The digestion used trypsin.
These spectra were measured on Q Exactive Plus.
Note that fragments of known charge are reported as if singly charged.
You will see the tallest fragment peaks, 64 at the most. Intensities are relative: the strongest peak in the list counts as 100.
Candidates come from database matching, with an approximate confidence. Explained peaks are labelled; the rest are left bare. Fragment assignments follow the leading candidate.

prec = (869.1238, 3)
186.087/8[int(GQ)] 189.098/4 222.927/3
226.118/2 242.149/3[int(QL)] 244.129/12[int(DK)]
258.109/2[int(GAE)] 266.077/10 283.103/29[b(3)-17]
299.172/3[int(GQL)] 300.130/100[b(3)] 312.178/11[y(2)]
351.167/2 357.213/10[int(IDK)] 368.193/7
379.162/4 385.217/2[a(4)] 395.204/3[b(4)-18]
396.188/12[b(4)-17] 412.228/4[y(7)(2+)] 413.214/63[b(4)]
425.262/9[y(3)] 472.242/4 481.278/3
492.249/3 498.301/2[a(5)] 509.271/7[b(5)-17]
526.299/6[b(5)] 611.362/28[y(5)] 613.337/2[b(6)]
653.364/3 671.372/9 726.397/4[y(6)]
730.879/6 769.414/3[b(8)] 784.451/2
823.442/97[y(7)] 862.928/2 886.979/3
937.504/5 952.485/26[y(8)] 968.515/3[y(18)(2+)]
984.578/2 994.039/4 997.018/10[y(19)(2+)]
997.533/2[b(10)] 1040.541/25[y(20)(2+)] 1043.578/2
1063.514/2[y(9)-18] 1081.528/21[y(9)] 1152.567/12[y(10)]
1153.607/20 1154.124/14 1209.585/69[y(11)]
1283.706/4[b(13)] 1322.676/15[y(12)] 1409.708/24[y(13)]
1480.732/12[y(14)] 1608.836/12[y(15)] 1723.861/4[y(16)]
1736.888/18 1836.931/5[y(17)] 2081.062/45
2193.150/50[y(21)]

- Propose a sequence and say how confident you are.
  NGQLISGVIDKASIGAEEPDSVLHR (firm, 99%)

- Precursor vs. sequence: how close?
  Since the calculated m/z is 869.1242, the error works out to -0.4 ppm.